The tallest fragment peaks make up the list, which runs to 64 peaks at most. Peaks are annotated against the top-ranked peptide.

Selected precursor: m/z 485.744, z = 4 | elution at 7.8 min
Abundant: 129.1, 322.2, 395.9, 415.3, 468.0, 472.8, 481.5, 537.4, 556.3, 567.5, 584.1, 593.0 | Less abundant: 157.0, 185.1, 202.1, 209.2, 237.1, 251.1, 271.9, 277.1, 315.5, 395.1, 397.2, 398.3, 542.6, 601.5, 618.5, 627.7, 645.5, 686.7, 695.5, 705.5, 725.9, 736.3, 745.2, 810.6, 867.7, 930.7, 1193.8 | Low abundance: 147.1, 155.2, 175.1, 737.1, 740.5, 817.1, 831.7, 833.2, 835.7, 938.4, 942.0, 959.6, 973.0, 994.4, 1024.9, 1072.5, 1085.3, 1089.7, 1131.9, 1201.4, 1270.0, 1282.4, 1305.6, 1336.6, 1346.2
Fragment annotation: 472.8 [y8++]; 537.4 [y9++]; 415.3 [y7++]; 481.5 [prec-H2O++++]; 556.3 [b10++]; 584.1 [y4]; 542.6 [y14+++]; 618.5 [y16+++ or b12-H2O++]; 695.5 [y12++]; 202.1 [b2]; 601.5 [y10++]; 315.5 [y8+++]; 745.2 [y13++]; 627.7 [b12++]; 157.0 [y1-H2O]; 271.9 [y2]; 185.1 [b2-NH3]; 740.5 [y6-H2O]; 175.1 [y1]; 1201.4 [y10]
Proposed peptides:
1) SNLHVTSQEDAACRRPR (99%)
Modified residues: none; Molecular formula: C77H130N30O27S; Explained intensity: 45%; Cleavages seen: 12 of 16; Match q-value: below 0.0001; Precursor neutral mass: 1938.947 Da

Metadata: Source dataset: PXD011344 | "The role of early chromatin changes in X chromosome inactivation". The origin of the sample is Mus musculus. Sample conditions: strain: TX1072 female embryonic stem cell line or derived clone; material: embryonic stem cell nuclear extract; extract: anti-FLAG immunoprecipitation, on-bead digest. For digestion, trypsin was used. The instrument in this experiment was Orbitrap Fusion; ions were fragmented by HCD. Low-resolution MS/MS; allow 0.5 m/z on fragment masses.